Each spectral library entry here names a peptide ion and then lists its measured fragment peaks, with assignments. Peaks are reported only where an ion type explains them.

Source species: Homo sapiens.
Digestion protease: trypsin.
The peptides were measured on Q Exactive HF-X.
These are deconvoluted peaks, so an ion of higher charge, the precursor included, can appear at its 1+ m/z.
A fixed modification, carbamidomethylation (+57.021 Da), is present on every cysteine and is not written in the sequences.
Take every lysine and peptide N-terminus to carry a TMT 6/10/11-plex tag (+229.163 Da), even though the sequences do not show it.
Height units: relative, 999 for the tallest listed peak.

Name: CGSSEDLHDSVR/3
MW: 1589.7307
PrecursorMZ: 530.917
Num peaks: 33
102.055 135 E immonium
110.071 876 H immonium
112.087 72 R-NH3 immonium
158.092 115 y1-NH3
175.119 580 y1
199.071 37 internal SE-H2O
217.082 36 internal SE
230.170 254 tag ion
251.150 72 internal LH
253.093 134 internal HD
257.161 46 y2-NH3
274.187 78 y2
361.219 420 y3
362.206 33 a1
447.222 101 b2
459.218 39 y4-NH3
476.246 608 y4
506.260 74 a3
534.254 165 b3
593.292 51 a4
596.277 32 y5-NH3
603.276 98 b4-H2O
613.305 999 y5
621.287 179 b4
722.334 54 a5
726.389 161 y6
750.330 122 b5
841.416 71 y7
847.345 47 b6-H2O
865.356 804 b6
950.443 36 a7
978.441 97 b7
1230.526 45 b9
Probability correct: 99%

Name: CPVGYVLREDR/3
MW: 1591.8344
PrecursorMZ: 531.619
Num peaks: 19
112.087 136 R-NH3 immonium
136.076 546 Y immonium
158.092 104 y1-NH3
175.119 793 y1
230.170 999 tag ion
290.146 280 y2
362.205 275 a1
390.201 675 b1
419.188 79 y3
558.263 74 y4-NH3
558.327 275 a3
586.321 109 b3
643.343 441 b4
671.347 222 y5-NH3
770.415 106 y6-NH3
806.406 195 b5
990.499 78 y8-NH3
1174.660 104 b8
1186.623 104 y10-NH3
Probability correct: 99%

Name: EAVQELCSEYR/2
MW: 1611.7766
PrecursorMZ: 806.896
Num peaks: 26
112.087 79 R-NH3 immonium
133.043 128 C(cam) immonium
136.076 306 Y immonium
158.092 219 y1-NH3
175.119 550 y1
230.170 999 tag ion
321.156 206 y2-NH3
331.217 220 a1
338.182 903 y2
359.213 557 b1
402.256 116 a2
430.251 487 b2
501.324 143 a3
529.319 433 b3
554.256 85 y4
657.378 333 b4
714.287 71 y5
758.426 98 a5
786.421 683 b5
827.372 309 y6
899.508 123 b6
956.413 59 y7
1059.536 94 b7
1146.565 56 b8
1183.542 244 y9
1275.608 172 b9
Probability correct: 99%